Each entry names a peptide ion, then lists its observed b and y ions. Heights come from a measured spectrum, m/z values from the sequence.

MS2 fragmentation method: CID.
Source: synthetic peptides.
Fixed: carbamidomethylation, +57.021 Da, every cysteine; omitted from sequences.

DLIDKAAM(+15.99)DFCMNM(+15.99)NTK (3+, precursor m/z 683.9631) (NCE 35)
229.118 11 b(2)
248.160 3 y(2)
312.145 5 y(5)++
328.684 4 b(6)++
342.202 13 b(3)
362.203 10 y(3)
377.665 13 y(6)++
437.721 4 b(8)++
457.680 37 y(7)++
495.234 17 b(9)++
509.239 14 y(4)
531.214 13 y(8)++
568.768 32 b(10)++
585.324 7 b(5)
588.728 19 y(9)++
623.282 66 y(5)
648.784 100 b(11)++
656.361 30 b(6)
662.245 40 y(10)++
697.764 4 y(11)++
714.304 28 b(12)++
727.398 15 b(7)
733.283 8 y(12)++
754.322 80 y(6)
771.325 11 b(13)++
797.330 9 y(13)++
844.843 45 b(14)++
854.844 35 y(14)++
874.434 12 b(8)
901.864 14 b(15)++
911.386 84 y(15)++
914.353 78 y(7)
952.388 62 b(16)++
967.928 3 y(16)++
989.461 26 b(9)
1061.421 6 y(8)
1136.529 29 b(10)
1176.448 4 y(9)
1296.560 11 b(11)

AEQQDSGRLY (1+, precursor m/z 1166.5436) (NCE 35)
451.266 1 y(3)
508.288 4 y(4)
572.231 4 b(5)
595.320 100 y(5)
659.263 2 b(6)
710.347 6 y(6)
716.285 1 b(7)
838.405 6 y(7)
872.386 36 b(8)
966.464 65 y(8)
985.470 16 b(9)
1095.506 1 y(9)

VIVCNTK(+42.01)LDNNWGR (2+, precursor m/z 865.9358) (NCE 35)
312.228 2 b(3)
418.220 21 y(3)
472.259 6 b(4)
532.263 26 y(4)
573.289 1 y(9)++
586.302 6 b(5)
630.310 2 y(10)++
646.306 43 y(5)
687.349 8 b(6)
710.325 59 y(11)++
750.369 1 b(12)++
759.860 100 y(12)++
761.333 94 y(6)
816.402 4 y(13)++
857.455 94 b(7)
874.417 67 y(7)
970.539 29 b(8)
1044.522 38 y(8)
1085.566 26 b(9)
1145.570 28 y(9)
1199.609 10 b(10)
1259.613 29 y(10)
1313.652 14 b(11)
1419.643 25 y(11)
1499.731 19 b(12)
1518.712 9 y(12)
1556.753 6 b(13)

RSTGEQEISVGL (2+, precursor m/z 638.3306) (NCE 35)
189.123 8 y(2)
244.140 4 b(2)
288.192 12 y(3)
330.159 2 b(6)++
345.188 7 b(3)
375.224 40 y(4)
394.680 2 b(7)++
451.222 27 b(8)++
488.308 12 y(5)
494.738 31 b(9)++
531.252 15 b(5)
544.273 25 b(10)++
572.783 100 b(11)++
617.350 6 y(6)
659.311 3 b(6)
745.409 8 y(7)
788.353 17 b(7)
901.437 64 b(8)
988.469 26 b(9)
1087.538 21 b(10)
1144.559 5 b(11)

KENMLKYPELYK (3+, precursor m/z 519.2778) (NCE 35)
186.598 1 b(3)++
258.145 5 b(2)
276.655 3 y(4)++
310.176 4 y(2)
325.181 30 y(5)++
372.707 20 b(6)++
406.713 18 y(6)++
423.260 7 y(3)
454.239 53 b(7)++
470.761 9 y(7)++
503.228 24 b(4)
527.303 8 y(8)++
552.303 7 y(4)
567.287 5 b(9)++
616.312 7 b(5)
623.829 6 b(10)++
649.356 100 y(5)
649.844 36 y(10)++
705.360 19 b(11)++
714.366 20 y(11)++
744.407 9 b(6)
812.419 25 y(6)
907.471 9 b(7)

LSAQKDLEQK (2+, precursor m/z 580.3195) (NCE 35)
201.123 10 b(2)
272.160 2 b(3)
275.171 21 y(2)
380.714 1 y(6)++
400.219 9 b(4)
404.214 6 y(3)
443.237 4 b(8)++
444.743 4 y(7)++
480.261 93 y(8)++
507.267 4 b(9)++
517.298 48 y(4)
523.777 100 y(9)++
528.314 22 b(5)
632.325 35 y(5)
643.341 28 b(6)
756.425 12 b(7)
760.420 39 y(6)
885.468 54 b(8)
888.479 14 y(7)
959.516 20 y(8)
1013.526 26 b(9)
1046.548 4 y(9)

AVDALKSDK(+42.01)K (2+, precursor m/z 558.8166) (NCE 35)
171.113 3 b(2)
286.140 13 b(3)
299.682 5 b(6)++
317.218 96 y(2)
357.177 15 b(4)
380.732 1 y(6)++
416.250 16 y(7)++
432.245 4 y(3)
470.261 14 b(5)
473.764 42 y(8)++
519.277 34 y(4)
523.298 9 y(9)++
598.356 2 b(6)
647.372 37 y(5)
685.388 4 b(7)
760.456 18 y(6)
800.415 100 b(8)
831.493 9 y(7)
946.520 23 y(8)
970.520 13 b(9)

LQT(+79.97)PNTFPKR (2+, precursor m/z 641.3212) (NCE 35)
242.150 16 b(2)
303.214 4 y(2)
324.695 2 y(5)++
381.716 6 y(6)++
400.267 44 y(3)
423.164 39 b(3)
430.243 9 y(7)++
520.217 18 b(4)
547.335 32 y(4)
554.265 6 b(9)++
634.260 5 b(5)
648.383 9 y(5)
735.307 4 b(6)
762.426 2 y(6)
859.478 100 y(7)
882.376 5 b(7)
1040.492 7 y(8)
1107.523 3 b(9)

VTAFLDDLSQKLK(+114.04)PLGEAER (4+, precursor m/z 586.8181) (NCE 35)
201.123 4 b(2)
375.199 1 y(3)
386.203 7 y(7)++
419.229 1 b(4)
490.607 1 y(12)+++
504.241 1 y(4)
507.272 2 y(8)++
528.302 4 y(13)+++
532.313 1 b(5)
561.263 5 y(5)
566.644 3 y(14)+++
604.987 7 y(15)+++
627.862 1 y(10)++
642.681 17 y(16)+++
691.891 27 y(11)++
715.383 100 y(18)+++
735.407 3 y(12)++
749.066 19 y(19)+++
762.367 2 b(7)
771.400 14 y(7)
787.433 1 b(13)++
791.949 1 y(13)++
849.463 1 y(14)++
906.976 2 y(15)++
963.518 2 y(16)++

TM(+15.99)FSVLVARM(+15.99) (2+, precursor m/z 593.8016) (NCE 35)
249.090 26 b(2)
322.154 19 y(2)
393.191 83 y(3)
396.159 25 b(3)
469.760 4 y(8)++
483.191 15 b(4)
492.260 65 y(4)
511.279 18 b(9)++
543.278 13 y(9)++
582.259 18 b(5)
605.344 96 y(5)
695.343 21 b(6)
704.412 29 y(6)
791.444 45 y(7)
794.412 29 b(7)
865.449 13 b(8)
938.513 100 y(8)
1021.550 36 b(9)

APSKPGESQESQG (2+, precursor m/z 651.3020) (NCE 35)
204.098 5 y(2)
256.129 11 b(3)
291.130 11 y(3)
384.224 34 b(4)
420.173 6 y(4)
441.719 2 b(9)++
481.277 4 b(5)
506.241 8 b(10)++
523.741 3 y(10)++
538.298 4 b(6)
548.231 4 y(5)
549.757 19 b(11)++
567.257 11 y(11)++
613.786 68 b(12)++
615.784 69 y(12)++
635.263 22 y(6)
667.341 32 b(7)
754.373 11 b(8)
764.306 1 y(7)
821.327 3 y(8)
882.432 24 b(9)
918.380 100 y(9)
1011.474 47 b(10)
1046.475 12 y(10)
1098.506 35 b(11)
1133.507 14 y(11)

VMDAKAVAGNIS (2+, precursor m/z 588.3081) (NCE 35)
219.134 6 y(2)
231.116 5 b(2)
346.143 2 b(3)
390.198 8 y(4)
393.713 1 b(8)++
415.740 2 y(9)++
417.180 5 b(4)
422.223 3 b(9)++
461.235 16 y(5)
473.254 5 y(10)++
479.245 21 b(10)++
535.787 100 b(11)++
538.774 8 y(11)++
545.275 13 b(5)
560.304 34 y(6)
616.312 3 b(6)
631.341 6 y(7)
715.381 34 b(7)
759.436 5 y(8)
786.418 28 b(8)
830.473 7 y(9)
843.439 7 b(9)
945.500 15 y(10)
957.482 34 b(10)
1070.566 1 b(11)

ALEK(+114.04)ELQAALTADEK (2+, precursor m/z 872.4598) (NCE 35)
276.155 15 y(2)
314.171 1 b(3)
374.198 1 y(7)++
391.182 18 y(3)
409.716 1 y(8)++
462.219 26 y(4)
499.269 2 b(8)++
530.288 2 y(10)++
556.309 19 b(4)
563.267 74 y(5)
594.809 1 y(11)++
641.854 2 b(11)++
676.351 66 y(6)
677.372 9 b(12)++
685.352 27 b(5)
715.878 52 y(12)++
747.388 71 y(7)
780.399 32 y(13)++
798.436 40 b(6)
799.407 10 b(14)++
818.425 100 y(8)
836.941 7 y(14)++
926.494 35 b(7)
946.484 62 y(9)
997.531 38 b(8)
1059.568 74 y(10)
1068.568 38 b(9)
1181.652 61 b(10)
1188.611 64 y(11)
1282.700 22 b(11)
1353.737 18 b(12)
1430.749 8 y(12)
1468.764 26 b(13)
1559.791 3 y(13)
1597.807 7 b(14)

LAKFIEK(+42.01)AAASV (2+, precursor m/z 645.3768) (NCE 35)
205.118 9 y(2)
276.155 6 y(3)
313.223 2 b(3)
347.193 3 y(4)
418.230 5 y(5)
436.766 1 b(7)++
460.292 1 b(4)
472.284 13 b(8)++
507.803 52 b(9)++
543.321 87 b(10)++
573.376 13 b(5)
586.837 100 b(11)++
588.335 7 y(6)
588.835 2 y(11)++
702.419 8 b(6)
717.378 6 y(7)
830.462 1 y(8)
872.524 15 b(7)
943.561 19 b(8)
977.530 2 y(9)
1014.598 30 b(9)
1085.635 40 b(10)